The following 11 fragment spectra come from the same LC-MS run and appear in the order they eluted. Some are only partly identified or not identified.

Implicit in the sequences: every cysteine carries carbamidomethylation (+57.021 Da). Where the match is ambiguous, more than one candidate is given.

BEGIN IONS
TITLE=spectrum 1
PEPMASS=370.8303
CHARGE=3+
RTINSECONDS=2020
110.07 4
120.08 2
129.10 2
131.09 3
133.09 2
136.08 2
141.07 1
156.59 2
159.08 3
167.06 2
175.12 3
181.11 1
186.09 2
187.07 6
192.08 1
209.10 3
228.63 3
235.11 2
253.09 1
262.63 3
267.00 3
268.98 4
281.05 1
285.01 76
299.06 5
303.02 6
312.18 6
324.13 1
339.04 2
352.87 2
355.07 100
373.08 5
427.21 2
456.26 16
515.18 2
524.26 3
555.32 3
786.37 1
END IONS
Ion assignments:
175.12  y1
312.18  y2
156.59  y2++
427.21  y3
524.26  y4
262.63  y4++
786.37  y6
209.10  b2
324.13  b3
181.11  a2
110.07  H immonium
120.08  F immonium
Rank 1: AHDFDPDHR picked at isotope +1 (favoured)

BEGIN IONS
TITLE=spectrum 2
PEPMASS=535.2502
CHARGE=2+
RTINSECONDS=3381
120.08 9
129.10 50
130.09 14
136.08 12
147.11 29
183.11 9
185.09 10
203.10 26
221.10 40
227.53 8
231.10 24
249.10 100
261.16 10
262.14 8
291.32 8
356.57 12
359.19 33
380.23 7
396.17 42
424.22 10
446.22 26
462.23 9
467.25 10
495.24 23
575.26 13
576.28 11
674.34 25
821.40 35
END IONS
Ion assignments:
147.11  y1
262.14  y2
359.19  y3
446.22  y4
575.26  y5
674.34  y6
821.40  y7
249.10  b2
396.17  b3
495.24  b4
129.10  y1-H2O
130.09  y1-NH3
221.10  a2
185.09  int SP
120.08  F immonium
Rank 1: [-18.0106]-EHFVESPDK (favoured)

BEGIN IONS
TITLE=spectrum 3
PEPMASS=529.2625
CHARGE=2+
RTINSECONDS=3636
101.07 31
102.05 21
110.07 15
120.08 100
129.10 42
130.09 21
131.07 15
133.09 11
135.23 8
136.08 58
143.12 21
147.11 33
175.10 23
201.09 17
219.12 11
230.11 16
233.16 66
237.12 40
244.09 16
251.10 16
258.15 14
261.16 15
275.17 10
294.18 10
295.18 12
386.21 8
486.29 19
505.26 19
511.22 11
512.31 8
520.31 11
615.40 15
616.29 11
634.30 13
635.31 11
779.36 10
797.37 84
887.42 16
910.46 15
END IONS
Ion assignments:
147.11  y1
275.17  y2
505.26  y4
634.30  y5
797.37  y6
910.46  y7
261.16  b2
129.10  y1-H2O
130.09  y1-NH3
258.15  y2-NH3
386.21  y3-H2O
616.29  y5-H2O
779.36  y6-H2O
233.16  a2
101.07  Q immonium
102.05  E immonium
120.08  F immonium
136.08  Y immonium
Rank 1: FIYETQ[+0.9840]QK (probable) or FIYETQQ[+0.9840]K (outside chance)
Localization is not certain.
Protein's organism: Saccharomyces cerevisiae

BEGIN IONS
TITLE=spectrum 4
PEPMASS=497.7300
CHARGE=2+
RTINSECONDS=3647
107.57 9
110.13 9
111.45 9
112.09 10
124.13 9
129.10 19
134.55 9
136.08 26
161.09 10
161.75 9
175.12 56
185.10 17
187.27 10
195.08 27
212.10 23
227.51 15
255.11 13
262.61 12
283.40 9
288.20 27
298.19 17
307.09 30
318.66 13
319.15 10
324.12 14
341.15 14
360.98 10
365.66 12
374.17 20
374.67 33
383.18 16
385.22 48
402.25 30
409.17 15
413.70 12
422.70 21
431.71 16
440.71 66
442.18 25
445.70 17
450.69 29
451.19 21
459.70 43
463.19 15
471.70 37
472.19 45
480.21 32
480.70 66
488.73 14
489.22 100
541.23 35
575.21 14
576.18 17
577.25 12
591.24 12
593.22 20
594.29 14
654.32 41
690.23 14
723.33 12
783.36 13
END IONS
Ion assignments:
175.12  y1
288.20  y2
402.25  y3
541.23  y4
654.32  y5
783.36  y6
440.71  y7++
212.10  b2
341.15  b3
593.22  b5
385.22  y3-NH3
262.61  y4-NH3++
318.66  y5-H2O++
319.15  y5-NH3++
383.18  y6-H2O++
431.71  y7-H2O++
195.08  b2-NH3
324.12  b3-NH3
575.21  b5-H2O
576.18  b5-NH3
690.23  b6-NH3
488.73  prec-H2O++
489.22  prec-NH3++
112.09  R-NH3 immonium
Rank 1: NPEIDNLR with an aluminium ion in place of three protons (+23.958 Da); the site is not settled (probable)
Protein's organism: Saccharomyces cerevisiae

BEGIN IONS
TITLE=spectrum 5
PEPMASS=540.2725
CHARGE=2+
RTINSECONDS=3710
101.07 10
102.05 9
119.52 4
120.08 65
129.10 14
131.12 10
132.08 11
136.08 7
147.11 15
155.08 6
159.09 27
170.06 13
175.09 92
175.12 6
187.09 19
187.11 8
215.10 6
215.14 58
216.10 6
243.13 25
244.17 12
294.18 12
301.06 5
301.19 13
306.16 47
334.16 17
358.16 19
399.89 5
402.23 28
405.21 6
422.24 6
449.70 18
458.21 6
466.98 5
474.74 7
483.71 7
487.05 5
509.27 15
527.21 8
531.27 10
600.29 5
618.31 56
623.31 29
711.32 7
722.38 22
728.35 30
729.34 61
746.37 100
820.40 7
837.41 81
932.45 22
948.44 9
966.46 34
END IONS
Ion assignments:
147.11  y1
294.18  y2
422.24  y3
509.27  y4
623.31  y5
722.38  y6
837.41  y7
966.46  y8
243.13  b2
358.16  b3
129.10  y1-H2O
405.21  y3-NH3
948.44  y8-H2O
215.14  a2
101.07  Q immonium
120.08  F immonium
Rank 1: LQ[+0.9840]DVNSQFK (secure)
Protein's organism: Saccharomyces cerevisiae

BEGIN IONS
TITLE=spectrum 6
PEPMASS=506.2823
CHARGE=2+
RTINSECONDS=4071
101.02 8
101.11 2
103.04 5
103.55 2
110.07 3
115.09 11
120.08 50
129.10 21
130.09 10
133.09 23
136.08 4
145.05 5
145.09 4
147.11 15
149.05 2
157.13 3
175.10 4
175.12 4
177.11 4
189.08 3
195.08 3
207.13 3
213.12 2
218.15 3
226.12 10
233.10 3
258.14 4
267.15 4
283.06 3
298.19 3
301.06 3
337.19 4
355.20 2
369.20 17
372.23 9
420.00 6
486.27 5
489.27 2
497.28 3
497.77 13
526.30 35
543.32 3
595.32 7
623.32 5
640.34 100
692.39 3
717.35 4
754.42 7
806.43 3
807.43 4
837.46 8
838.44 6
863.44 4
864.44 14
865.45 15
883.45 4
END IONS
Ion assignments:
147.11  y1
372.23  y3
486.27  y4
298.19  b2
526.30  b4
640.34  b5
369.20  b6++
865.45  b7
129.10  y1-H2O
130.09  y1-NH3
258.14  y2-NH3
355.20  y3-NH3
623.32  b5-NH3
837.46  a7
497.28  prec-H2O++
497.77  prec-NH3++
226.12  int PQ
101.11  K immonium
Rank 1: [+27.9949]-LRLDNPQK (favoured)

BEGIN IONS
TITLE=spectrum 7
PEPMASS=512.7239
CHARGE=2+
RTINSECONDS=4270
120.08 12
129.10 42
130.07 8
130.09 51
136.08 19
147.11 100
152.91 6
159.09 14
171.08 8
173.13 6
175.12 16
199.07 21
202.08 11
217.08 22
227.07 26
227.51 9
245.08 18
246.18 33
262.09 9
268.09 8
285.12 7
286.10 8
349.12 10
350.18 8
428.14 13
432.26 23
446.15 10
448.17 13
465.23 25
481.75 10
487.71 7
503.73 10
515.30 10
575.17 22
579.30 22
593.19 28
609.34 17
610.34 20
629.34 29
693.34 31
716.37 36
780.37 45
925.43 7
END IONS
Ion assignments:
147.11  y1
246.18  y2
432.26  y3
579.30  y4
693.34  y5
780.37  y6
245.08  b2
446.15  b4
593.19  b5
129.10  y1-H2O
130.09  y1-NH3
515.30  y4-CH4SO
629.34  y5-CH4SO
716.37  y6-CH4SO
227.07  b2-H2O
428.14  b4-H2O
575.17  b5-H2O
217.08  a2
202.08  int SN
262.09  int NM[+15.9949]
349.12  int SNM[+15.9949]
448.17  int NM[+15.9949]W
159.09  W immonium
Rank 1: [+27.9949]-DTSNM[+15.9949]WVK (probable)
Protein's organism: Saccharomyces cerevisiae

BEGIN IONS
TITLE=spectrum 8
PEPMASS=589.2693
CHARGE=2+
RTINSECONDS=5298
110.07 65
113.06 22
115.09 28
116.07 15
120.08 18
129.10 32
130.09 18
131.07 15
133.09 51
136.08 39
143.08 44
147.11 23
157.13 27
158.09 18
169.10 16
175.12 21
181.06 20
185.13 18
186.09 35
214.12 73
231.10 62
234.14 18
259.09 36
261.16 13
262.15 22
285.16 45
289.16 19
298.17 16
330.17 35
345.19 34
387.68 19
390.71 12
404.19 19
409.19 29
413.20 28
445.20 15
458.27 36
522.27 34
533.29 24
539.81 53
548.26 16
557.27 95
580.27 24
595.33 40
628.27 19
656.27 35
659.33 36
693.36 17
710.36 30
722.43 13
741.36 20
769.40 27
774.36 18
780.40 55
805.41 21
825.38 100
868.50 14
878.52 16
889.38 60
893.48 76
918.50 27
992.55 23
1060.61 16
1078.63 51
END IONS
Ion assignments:
175.12  y1
262.15  y2
409.19  y3
522.27  y4
659.33  y5
330.17  y5++
774.36  y6
387.68  y6++
889.38  y7
445.20  y7++
289.16  b2
404.19  b3
656.27  b5
158.09  y1-NH3
345.19  y3-CH4SO
458.27  y4-CH4SO
595.33  y5-CH4SO
298.17  y5-CH4SO++
710.36  y6-CH4SO
413.20  y7-CH4SO++
261.16  a2
557.27  prec-CH4SO++
580.27  prec-H2O++
110.07  H immonium
120.08  F immonium
Rank 1: [+27.9949]-FIDDHIM[+15.9949]SR (favoured)

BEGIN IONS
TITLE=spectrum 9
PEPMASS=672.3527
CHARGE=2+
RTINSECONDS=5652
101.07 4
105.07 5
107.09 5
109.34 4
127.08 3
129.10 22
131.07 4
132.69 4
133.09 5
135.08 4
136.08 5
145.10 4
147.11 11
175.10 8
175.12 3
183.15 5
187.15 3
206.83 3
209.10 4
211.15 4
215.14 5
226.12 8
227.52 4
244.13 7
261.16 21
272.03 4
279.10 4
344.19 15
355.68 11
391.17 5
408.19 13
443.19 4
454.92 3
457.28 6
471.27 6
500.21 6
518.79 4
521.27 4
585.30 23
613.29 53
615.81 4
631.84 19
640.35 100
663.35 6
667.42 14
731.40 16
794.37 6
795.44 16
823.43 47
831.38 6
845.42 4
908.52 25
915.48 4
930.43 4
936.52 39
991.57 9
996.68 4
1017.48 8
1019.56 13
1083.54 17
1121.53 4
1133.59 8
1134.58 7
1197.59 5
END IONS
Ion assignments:
147.11  y1
261.16  y2
408.19  y3
521.27  y4
731.40  y6
443.19  b3
500.21  b4
613.29  b5
355.68  b6++
823.43  b7
936.52  b8
1083.54  b9
1197.59  b10
129.10  y1-H2O
244.13  y2-NH3
344.19  y3-CH4SO
391.17  y3-NH3
667.42  y6-CH4SO
1019.56  b9-CH4SO
1133.59  b10-CH4SO
585.30  a5
795.44  a7
908.52  a8
640.35  prec-CH4SO++
663.35  prec-H2O++
471.27  int PLLM[+15.9949]
Rank 1: [+27.9949]-REEGIPLLM[+15.9949]NK (favoured)

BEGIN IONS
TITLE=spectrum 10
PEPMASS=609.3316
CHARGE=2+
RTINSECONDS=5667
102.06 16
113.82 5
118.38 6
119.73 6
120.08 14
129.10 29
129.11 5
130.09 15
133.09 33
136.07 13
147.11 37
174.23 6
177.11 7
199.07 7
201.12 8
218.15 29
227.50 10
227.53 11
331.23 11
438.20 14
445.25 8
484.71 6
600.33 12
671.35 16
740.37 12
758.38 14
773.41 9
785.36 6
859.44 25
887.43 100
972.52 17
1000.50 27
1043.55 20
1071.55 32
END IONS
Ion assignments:
147.11  y1
218.15  y2
331.23  y3
773.41  y7
671.35  b5
758.38  b6
887.43  b7
1000.50  b8
1071.55  b9
129.10  y1-H2O
130.09  y1-NH3
201.12  y2-NH3
740.37  b6-H2O
972.52  a8
1043.55  a9
600.33  prec-H2O++
102.06  E immonium
120.08  F immonium
129.11  R immonium
Rank 1: [+27.9949]-RFLPESELAK (favoured)

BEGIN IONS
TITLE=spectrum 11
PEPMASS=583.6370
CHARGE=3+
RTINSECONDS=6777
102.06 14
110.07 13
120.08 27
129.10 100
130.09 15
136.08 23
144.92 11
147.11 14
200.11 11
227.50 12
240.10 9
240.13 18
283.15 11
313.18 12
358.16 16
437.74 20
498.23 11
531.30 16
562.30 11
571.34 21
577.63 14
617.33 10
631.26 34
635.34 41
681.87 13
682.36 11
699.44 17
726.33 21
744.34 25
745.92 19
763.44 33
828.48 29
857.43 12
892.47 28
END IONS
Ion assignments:
147.11  y1
635.34  y5
763.44  y6
892.47  y7
617.33  y10++
681.87  y11++
745.92  y12++
531.30  y13+++
631.26  b5
744.34  b6
857.43  b7
129.10  y1-H2O
130.09  y1-NH3
699.44  y6-CH4SO
828.48  y7-CH4SO
437.74  y7-H2O++
498.23  b4-H2O
726.33  b6-H2O
562.30  prec-CH4SO+++
577.63  prec-H2O+++
358.16  int EDL
102.06  E immonium
Rank 1: [+27.9949]-ETKEDLIEKLEM[+15.9949]VK (favoured) or ET[+27.9949]KEDLIEKLEM[+15.9949]VK (outside chance)
Localization is not certain.
Protein's organism: Saccharomyces cerevisiae

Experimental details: The sample material stems from Saccharomyces cerevisiae. Mitochondria solubilised in digitonin for blue-native PAGE slices, or in Laemmli buffer for SDS-PAGE sections; in-gel tryptic digestion; nano-LC C18 reversed phase; Orbitrap Exploris 480, positive mode, data-dependent HCD MS/MS, label-free. The proteins had been digested by trypsin. Mass spectrometer: Orbitrap Exploris 480.